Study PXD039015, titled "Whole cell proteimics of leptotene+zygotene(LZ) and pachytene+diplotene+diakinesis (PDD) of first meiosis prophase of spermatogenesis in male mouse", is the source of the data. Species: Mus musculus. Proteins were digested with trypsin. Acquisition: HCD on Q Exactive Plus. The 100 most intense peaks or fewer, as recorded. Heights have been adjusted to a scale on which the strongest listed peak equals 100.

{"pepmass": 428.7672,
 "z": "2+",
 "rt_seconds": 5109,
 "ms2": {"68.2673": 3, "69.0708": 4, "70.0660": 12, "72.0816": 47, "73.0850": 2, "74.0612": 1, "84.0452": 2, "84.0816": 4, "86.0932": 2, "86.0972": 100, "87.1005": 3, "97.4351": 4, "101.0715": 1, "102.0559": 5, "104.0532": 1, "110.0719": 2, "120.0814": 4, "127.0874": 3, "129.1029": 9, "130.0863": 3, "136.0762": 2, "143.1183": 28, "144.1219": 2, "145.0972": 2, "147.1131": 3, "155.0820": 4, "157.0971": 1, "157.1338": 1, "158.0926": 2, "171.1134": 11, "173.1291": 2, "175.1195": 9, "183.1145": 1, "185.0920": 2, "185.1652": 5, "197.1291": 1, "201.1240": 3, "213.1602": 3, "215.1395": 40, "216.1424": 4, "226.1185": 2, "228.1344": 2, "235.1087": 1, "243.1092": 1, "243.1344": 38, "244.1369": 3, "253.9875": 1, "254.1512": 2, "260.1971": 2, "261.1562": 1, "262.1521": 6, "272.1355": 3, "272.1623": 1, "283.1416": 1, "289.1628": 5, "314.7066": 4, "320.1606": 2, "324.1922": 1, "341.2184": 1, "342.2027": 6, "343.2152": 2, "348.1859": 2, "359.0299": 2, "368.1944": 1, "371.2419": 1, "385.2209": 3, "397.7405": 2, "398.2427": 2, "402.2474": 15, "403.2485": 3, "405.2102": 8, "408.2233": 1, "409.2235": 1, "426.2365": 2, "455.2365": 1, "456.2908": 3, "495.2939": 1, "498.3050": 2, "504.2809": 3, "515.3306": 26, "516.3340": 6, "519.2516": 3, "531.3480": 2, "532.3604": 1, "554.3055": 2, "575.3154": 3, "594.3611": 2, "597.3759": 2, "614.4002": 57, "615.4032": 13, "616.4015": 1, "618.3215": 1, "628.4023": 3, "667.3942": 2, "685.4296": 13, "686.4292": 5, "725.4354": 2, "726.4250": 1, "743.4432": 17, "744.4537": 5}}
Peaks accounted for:
y1 175.1195
y2 289.1628
y3 402.2474
y4 515.3306
y5 614.4002
y6 743.4432
b2 243.1344
b3 342.2027
y1-17 158.0926
y2-17 272.1355
y3-17 385.2209
y4-17 498.3050
y5-17 597.3759
y6-18 725.4354
b3-18 324.1922
a2 215.1395
internal VL-28 185.1652
internal VL 213.1602
internal IN 228.1344
internal LIN 341.2184
immonium V 72.0816
immonium E-18 84.0452
immonium L/I 86.0972
immonium E 102.0559
immonium V 13C 73.0850
immonium L/I 13C 87.1005
a2 13C 216.1424
b2 13C 244.1369
y3 13C 403.2485
y4 13C 516.3340
y5 13C 615.4032
y5 13C2 616.4015
Candidate: IEVLINR
Assignment confidence: very high, 99%
Elemental formula: C38H69N11O11
Precursor error: +2.4 ppm
Explained intensity: 66%
Protein's organism: Mus musculus
Precursor neutral mass: 855.520 Da